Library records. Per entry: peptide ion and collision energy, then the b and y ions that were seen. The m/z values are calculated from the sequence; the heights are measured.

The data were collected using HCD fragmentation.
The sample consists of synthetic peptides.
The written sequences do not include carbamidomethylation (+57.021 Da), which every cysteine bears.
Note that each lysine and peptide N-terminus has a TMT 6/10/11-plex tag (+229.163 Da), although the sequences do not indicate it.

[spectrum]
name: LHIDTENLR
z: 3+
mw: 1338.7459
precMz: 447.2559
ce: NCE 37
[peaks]
480.313  1.00 "b2"
343.254  0.81 "b1"
747.363  0.55 "y6"
632.336  0.44 "y5"
175.119  0.26 "y1"
240.660  0.23 "b2^2+"
354.716  0.23 "b4^2+"
402.246  0.18 "y3"
531.289  0.14 "y4"
860.447  0.06 "y7"
288.203  0.05 "y2"
708.424  0.04 "b4"
297.202  0.02 "b3^2+"
405.240  0.02 "b5^2+"
469.761  0.02 "b6^2+"
593.397  0.02 "b3"
499.257  0.01 "y8^2+"

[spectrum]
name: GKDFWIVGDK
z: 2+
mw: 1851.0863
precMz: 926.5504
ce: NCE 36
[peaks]
376.276  1.00 "y1"
759.477  0.69 "b3"
1093.624  0.47 "y7"
548.324  0.44 "y3"
1092.624  0.37 "b5"
760.477  0.36 "y5"
1205.708  0.36 "b6"
647.393  0.31 "y4"
1476.825  0.28 "b9"
1304.777  0.22 "b7"
906.545  0.21 "b4"
644.450  0.11 "b2"
946.556  0.11 "y6"
546.816  0.10 "b5^2+"
603.358  0.10 "b6^2+"
491.303  0.09 "y2"
738.916  0.08 "b9^2+"
547.316  0.07 "y7^2+"
1208.651  0.06 "y8"
652.892  0.05 "b7^2+"
1361.798  0.04 "b8"
783.458  0.03 "y9^2+"
287.192  0.02 "b1"
380.742  0.02 "y5^2+"

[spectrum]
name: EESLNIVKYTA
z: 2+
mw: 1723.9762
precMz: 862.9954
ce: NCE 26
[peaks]
818.472  1.00 "b10^2+"
767.948  0.98 "b9^2+"
686.416  0.84 "b8^2+"
711.424  0.29 "y4"
915.498  0.29 "b6"
1014.567  0.29 "b7"
810.492  0.28 "y5"
488.255  0.21 "b2"
1237.735  0.21 "y9"
802.414  0.19 "b5"
1037.619  0.17 "y7"
1366.778  0.16 "y10"
359.213  0.13 "b1"
923.576  0.13 "y6"
688.371  0.12 "b4"
575.287  0.08 "b3"
1150.703  0.06 "y8"

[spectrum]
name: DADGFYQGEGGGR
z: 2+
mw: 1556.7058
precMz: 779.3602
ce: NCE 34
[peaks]
531.261  1.00 "b3"
1027.459  0.78 "y10"
346.183  0.45 "y4"
345.197  0.38 "b1"
735.351  0.32 "b5"
1213.523  0.29 "y12"
175.119  0.18 "y1"
898.414  0.18 "b6"
1212.537  0.16 "b9"
1026.473  0.14 "b7"
416.234  0.12 "b2"
588.283  0.11 "b4"
823.369  0.10 "y8"
1142.486  0.10 "y11"
660.306  0.07 "y7"
1083.495  0.06 "b8"
1383.601  0.06 "b12"
289.162  0.03 "y3"
970.438  0.03 "y9"
232.140  0.02 "y2"
475.226  0.02 "y5"
1269.558  0.02 "b10"
1326.580  0.01 "b11"

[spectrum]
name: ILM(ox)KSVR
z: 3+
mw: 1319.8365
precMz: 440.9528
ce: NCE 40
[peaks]
175.119  1.00 "y1"
343.254  0.34 "b1"
456.338  0.22 "b2"
359.742  0.07 "y4^2+"
361.219  0.07 "y3"
274.187  0.06 "y2"
480.819  0.03 "b4^2+"
524.335  0.03 "b5^2+"
718.477  0.01 "y4"

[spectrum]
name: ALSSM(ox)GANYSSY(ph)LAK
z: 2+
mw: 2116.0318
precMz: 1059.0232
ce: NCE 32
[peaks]
376.276  1.00 "y1"
414.291  0.67 "b2"
301.207  0.66 "b1"
447.313  0.48 "y2"
977.491  0.48 "y6"
501.323  0.40 "b3"
560.397  0.33 "y3"
588.355  0.33 "b4"
1140.554  0.25 "y7"
890.459  0.22 "y5"
1382.656  0.18 "y10"
735.391  0.15 "b5"
863.449  0.12 "b7"
1254.597  0.11 "y8"
803.427  0.09 "y4"
1325.634  0.09 "y9"
792.412  0.08 "b6"

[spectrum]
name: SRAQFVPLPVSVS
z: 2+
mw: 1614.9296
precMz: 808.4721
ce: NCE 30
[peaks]
564.840  1.00 "b8^2+"
706.417  0.93 "b11^2+"
662.901  0.75 "b10^2+"
488.271  0.55 "y5"
1128.673  0.50 "b8"
918.536  0.43 "b6"
613.366  0.34 "b9^2+"
508.298  0.33 "b7^2+"
698.408  0.32 "y7"
459.772  0.31 "b6^2+"
755.951  0.22 "b12^2+"
819.467  0.08 "b5"
292.150  0.07 "y3"
205.118  0.06 "y2"
1324.794  0.05 "b10"
672.399  0.03 "b4"
473.303  0.02 "b2"
601.356  0.02 "y6"
797.477  0.02 "y8"
1015.589  0.02 "b7"
1411.826  0.02 "b11"
391.219  0.01 "y4"
544.340  0.01 "b3"

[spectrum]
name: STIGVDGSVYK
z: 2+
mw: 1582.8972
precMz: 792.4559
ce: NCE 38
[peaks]
782.461  1.00 "y5"
588.355  0.70 "b4"
376.276  0.69 "y1"
418.250  0.68 "b2"
802.451  0.65 "b6"
897.488  0.59 "y6"
539.339  0.49 "y2"
317.202  0.41 "b1"
531.334  0.37 "b3"
687.424  0.32 "b5"
1053.578  0.22 "y8"
638.407  0.13 "y3"
725.440  0.13 "y4"
946.504  0.12 "b8"
1045.573  0.10 "b9"
859.472  0.08 "b7"
1166.662  0.06 "y9"
1267.710  0.06 "y10"
996.556  0.05 "y7"
1208.636  0.04 "b10"

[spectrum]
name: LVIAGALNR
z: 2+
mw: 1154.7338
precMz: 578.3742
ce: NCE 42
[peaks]
343.254  1.00 "b1"
442.323  0.89 "b2"
175.119  0.84 "y1"
683.465  0.83 "b5"
754.502  0.59 "b6"
813.494  0.53 "y8"
555.407  0.50 "b3"
714.426  0.39 "y7"
601.342  0.36 "y6"
626.444  0.28 "b4"
530.305  0.20 "y5"
289.162  0.11 "y2"
867.586  0.10 "b7"
402.246  0.07 "y3"
473.283  0.03 "y4"